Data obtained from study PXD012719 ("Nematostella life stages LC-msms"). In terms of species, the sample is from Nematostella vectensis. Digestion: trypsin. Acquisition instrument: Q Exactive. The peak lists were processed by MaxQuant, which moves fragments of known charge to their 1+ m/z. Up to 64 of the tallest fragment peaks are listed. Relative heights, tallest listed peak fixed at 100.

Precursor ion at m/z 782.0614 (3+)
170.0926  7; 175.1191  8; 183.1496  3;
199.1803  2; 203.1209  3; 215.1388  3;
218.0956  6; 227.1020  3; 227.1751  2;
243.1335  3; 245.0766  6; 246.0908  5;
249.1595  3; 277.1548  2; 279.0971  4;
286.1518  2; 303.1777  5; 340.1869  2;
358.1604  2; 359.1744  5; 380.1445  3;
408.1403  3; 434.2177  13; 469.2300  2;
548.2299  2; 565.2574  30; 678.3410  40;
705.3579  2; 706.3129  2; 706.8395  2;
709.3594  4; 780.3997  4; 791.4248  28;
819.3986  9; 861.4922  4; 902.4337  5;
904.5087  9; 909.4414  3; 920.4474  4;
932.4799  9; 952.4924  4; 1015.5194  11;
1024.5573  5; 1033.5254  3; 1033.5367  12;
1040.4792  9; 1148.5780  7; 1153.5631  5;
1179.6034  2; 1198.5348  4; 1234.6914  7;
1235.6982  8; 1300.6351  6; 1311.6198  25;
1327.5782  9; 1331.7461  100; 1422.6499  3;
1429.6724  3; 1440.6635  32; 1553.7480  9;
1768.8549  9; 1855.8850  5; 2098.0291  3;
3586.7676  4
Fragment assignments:
175.12	y1
183.15	a2
199.18	int. LL-CO
215.14	int. LT
227.18	int. LL
243.13	int. EL
245.08	int. ED
279.10	int. YD
286.15	y2-NH3
303.18	y2
358.16	int. EDL
380.14	int. TYD
408.14	int. YDE
434.22	y3
548.23	y4-NH3
565.26	y4
678.34	y5
706.31	int. PIHNED
791.42	y6
819.40	b7
904.51	y7
932.48	b8
1015.52	b9-H2O
1033.54	b9
1148.58	y9
1311.62	b11
1422.65	b12-H2O
1440.66	b12
1553.75	b13
Possible identities: {"IPIHNEDLTYDELLLMMQR": 0.99}
PTMs: none | Chemical formula: C103H166N26O32S2 | Matched intensity: 53% | Source protein: PB1 domain-containing protein (NEMVEDRAFT_v1g102079, A7S2N3) | Protein positions: 20-38 | Species: Nematostella vectensis | Precursor neutral mass: 2343.162 Da | Residues whose order the peaks leave open: I1-D7